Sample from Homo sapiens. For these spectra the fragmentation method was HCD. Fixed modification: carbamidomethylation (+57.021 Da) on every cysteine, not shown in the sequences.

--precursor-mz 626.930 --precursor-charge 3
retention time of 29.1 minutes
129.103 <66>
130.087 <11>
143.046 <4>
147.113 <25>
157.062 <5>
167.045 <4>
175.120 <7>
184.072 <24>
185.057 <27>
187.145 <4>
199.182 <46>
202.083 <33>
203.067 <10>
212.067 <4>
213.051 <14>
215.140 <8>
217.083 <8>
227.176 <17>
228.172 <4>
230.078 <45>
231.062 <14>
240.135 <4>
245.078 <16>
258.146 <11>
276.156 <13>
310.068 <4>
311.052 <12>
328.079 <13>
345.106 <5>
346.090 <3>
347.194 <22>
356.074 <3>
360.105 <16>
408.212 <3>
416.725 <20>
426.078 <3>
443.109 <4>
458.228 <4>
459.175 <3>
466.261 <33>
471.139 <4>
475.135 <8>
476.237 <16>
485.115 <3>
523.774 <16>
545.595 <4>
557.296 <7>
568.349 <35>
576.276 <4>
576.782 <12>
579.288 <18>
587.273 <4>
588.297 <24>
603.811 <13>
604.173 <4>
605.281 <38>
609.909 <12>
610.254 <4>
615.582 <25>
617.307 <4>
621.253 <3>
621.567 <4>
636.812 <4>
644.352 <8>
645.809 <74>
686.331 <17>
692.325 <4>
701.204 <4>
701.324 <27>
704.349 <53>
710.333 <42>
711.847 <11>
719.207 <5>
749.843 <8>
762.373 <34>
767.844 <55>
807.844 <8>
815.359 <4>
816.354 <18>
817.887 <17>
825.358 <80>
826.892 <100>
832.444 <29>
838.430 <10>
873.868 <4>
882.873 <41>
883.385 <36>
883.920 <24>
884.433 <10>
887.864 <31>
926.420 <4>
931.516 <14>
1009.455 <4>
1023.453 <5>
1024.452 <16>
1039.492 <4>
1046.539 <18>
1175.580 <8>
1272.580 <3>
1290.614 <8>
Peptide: NDDDEDEDVKVEEAEK
Est. probability: 99%
Runners-up: -
Modified residues: none | Monoisotopic mass: 1877.7650 Da | Neutral mass: 1877.768 Da | Order not shown by the fragments: none
Fragment ions: 147.11 (y1+); 276.16 (y2+); 347.19 (y3+); 476.24 (y4+); 605.28 (y5+); 704.35 (y6+); 832.44 (y7+); 416.73 (y7++); 931.52 (y8+); 466.26 (y8++); 1046.54 (y9+); 523.77 (y9++); 1175.58 (y10+); 588.30 (y10++); 1290.61 (y11+); 645.81 (y11++); 710.33 (y12++); 767.84 (y13++); 825.36 (y14++); 882.87 (y15++); 230.08 (b2+); 345.11 (b3+); 129.10 (y1-H2O+); 130.09 (y1-NH3+); 258.15 (y2-H2O+); 458.23 (y4-H2O+); 587.27 (y5-H2O+); 408.21 (y7-NH3++); 579.29 (y10-H2O++); 701.32 (y12-H2O++); 816.35 (y14-H2O++); 873.87 (y15-H2O++); 212.07 (b2-H2O+); 213.05 (b2-NH3+); 328.08 (b3-NH3+); 443.11 (b4-NH3+); 202.08 (a2+); 621.25 (prec-NH3+++); 203.07 (internal-DD-CO); 217.08 (internal-DE-CO); 228.17 (internal-VK); 231.06 (internal-DD); 245.08 (internal-DE); 346.09 (internal-DDD); 360.11 (internal-DDE); 459.18 (internal-DEDV); 475.14 (internal-DDDE)